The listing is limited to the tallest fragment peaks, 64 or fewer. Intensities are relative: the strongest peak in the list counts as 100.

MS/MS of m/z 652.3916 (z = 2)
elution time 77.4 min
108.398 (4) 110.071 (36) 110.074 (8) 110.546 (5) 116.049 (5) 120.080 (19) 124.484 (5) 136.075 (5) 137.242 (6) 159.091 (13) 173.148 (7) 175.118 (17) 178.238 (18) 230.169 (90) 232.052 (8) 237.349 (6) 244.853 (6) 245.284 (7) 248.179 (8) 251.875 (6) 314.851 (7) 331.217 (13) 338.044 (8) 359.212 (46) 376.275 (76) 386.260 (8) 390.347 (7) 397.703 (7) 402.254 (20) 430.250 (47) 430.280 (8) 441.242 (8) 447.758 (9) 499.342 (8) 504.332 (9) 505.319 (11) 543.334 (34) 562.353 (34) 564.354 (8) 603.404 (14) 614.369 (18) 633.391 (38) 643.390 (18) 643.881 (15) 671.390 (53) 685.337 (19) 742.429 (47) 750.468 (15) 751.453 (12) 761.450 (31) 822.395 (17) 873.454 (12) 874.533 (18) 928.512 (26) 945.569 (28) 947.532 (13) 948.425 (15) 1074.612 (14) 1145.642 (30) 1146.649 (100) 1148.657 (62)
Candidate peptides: {"[+229.1629]-EALQAWK[+229.1629]": "99%"}
PTMs: a TMT 6/10/11-plex tag on the N-terminus and a TMT 6/10/11-plex tag on K7; Monoisotopic mass: 1302.7702 Da; Precursor error: -1.2 ppm; Share of listed intensity explained: 51%; Bond coverage: 6 of 6; Protein match: N-acylglucosamine 2-epimerase (RENBP, A0ABI7VT83); Order not fixed by the main ion series: none
Fragment matches: y1 (376.275), y2 (562.353), y3 (633.391), y4 (761.450), y5 (874.533), y6 (945.569), b1 (359.212), b2 (430.250), b3 (543.334), b4 (671.390), b5 (742.429), b6 (928.512), a1 (331.217), a2 (402.254), p-H2O^2 (643.390), p-NH3^2 (643.881), imm(W) (159.091), tag ion (230.169)

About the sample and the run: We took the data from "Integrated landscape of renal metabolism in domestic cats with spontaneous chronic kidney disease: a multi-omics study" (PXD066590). Sampled organism(s): Felis catus. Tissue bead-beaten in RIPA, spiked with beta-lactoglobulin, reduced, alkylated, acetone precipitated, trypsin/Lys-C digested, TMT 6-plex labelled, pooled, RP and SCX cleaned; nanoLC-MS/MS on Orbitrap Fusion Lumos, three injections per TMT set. Conditions of this sample: material: kidney cortex. The protease used was trypsin. Run on Orbitrap Fusion Lumos.